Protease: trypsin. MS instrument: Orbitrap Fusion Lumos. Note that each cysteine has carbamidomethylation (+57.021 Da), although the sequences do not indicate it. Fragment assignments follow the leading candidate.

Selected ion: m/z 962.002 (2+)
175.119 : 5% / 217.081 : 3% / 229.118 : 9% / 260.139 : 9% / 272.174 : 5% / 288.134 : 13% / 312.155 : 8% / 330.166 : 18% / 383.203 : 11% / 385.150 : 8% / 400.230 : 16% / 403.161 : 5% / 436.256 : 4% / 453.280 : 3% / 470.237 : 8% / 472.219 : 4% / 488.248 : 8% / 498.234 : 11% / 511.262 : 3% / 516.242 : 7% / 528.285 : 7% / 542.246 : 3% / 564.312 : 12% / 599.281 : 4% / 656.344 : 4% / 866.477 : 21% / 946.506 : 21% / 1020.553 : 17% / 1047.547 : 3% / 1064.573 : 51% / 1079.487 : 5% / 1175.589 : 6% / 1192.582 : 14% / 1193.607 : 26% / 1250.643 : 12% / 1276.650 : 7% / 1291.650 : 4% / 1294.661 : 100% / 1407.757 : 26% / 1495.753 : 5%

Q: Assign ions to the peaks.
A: y1 = 175.119, internal DT = 217.081, b2 = 229.118, internal TW-CO = 260.139, internal TW = 288.134, b3-H2O = 312.155, b3 = 330.166, y3-NH3 = 383.203, internal DTW-H2O = 385.150, y3 = 400.230, internal DTW = 403.161, internal PPIQ = 436.256, a4 = 488.248, b4-H2O = 498.234, y4-NH3 = 511.262, b4 = 516.242, y4 = 528.285, internal PPIQQ = 564.312, y5 = 656.344, y7 = 866.477, y8-NH3 = 946.506, y9-NH3 = 1047.547, y9 = 1064.573, y10-H2O = 1175.589, y10 = 1193.607, y11-H2O = 1276.650, y11 = 1294.661, y12 = 1407.757

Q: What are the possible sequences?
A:
#1 LDTWITETPPIQQPQR - 99%

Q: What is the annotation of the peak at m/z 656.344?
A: m/z 656.344 = y5; the last 5 residues (QQPQR), charge 1+.

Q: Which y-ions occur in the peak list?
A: y1, y3, y4, y5, y7, y9, y10, y11 and y12.

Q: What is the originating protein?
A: Serine/threonine-protein phosphatase 2A activator (g.17393, A0A1B6EL82, Cuerna arida), residues 81 to 96.